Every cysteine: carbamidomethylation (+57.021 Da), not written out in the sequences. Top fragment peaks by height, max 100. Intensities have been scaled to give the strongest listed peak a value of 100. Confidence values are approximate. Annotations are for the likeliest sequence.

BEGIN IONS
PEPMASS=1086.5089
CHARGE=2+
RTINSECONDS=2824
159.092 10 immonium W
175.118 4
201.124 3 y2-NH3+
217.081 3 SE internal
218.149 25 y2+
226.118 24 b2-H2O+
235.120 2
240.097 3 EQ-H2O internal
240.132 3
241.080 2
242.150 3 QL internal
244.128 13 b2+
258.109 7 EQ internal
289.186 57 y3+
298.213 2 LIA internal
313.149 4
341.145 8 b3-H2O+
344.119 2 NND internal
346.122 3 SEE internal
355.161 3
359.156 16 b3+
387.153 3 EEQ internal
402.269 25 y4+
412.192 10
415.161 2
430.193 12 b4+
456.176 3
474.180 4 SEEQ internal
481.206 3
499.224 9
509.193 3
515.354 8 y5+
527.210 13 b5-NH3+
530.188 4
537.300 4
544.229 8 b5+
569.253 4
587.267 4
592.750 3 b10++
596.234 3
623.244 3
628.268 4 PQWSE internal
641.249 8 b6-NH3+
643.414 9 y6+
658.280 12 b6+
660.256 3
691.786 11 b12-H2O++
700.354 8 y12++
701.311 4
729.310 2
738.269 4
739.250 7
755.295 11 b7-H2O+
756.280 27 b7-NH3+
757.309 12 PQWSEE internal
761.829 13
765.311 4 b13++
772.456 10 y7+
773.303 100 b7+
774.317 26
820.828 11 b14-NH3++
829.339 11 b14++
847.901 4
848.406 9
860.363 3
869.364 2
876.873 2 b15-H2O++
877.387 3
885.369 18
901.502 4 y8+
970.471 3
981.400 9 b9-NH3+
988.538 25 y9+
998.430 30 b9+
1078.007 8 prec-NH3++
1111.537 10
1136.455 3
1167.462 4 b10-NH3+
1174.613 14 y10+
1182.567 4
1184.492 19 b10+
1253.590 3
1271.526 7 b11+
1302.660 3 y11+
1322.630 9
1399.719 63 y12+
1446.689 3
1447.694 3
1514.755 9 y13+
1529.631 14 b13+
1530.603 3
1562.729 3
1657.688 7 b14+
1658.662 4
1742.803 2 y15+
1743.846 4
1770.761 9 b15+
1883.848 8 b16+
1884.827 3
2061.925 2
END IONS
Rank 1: KDDANNDPQWSEEQLIAAK
Match confidence: 99%
Formula: C92H142N26O35
Matched intensity: 76%
Organism: Homo sapiens
Observed mass: 2171.003 Da
Order taken from the database: K1-D2, A18-K19

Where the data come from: Sample: Homo sapiens. Sample details: clinical group: rheumatoid arthritis; material: CD14+ monocytes; treatment: tocilizumab; time: 4 months; method: LC-MS/MS Q Exactive. Which fragmentation method? HCD.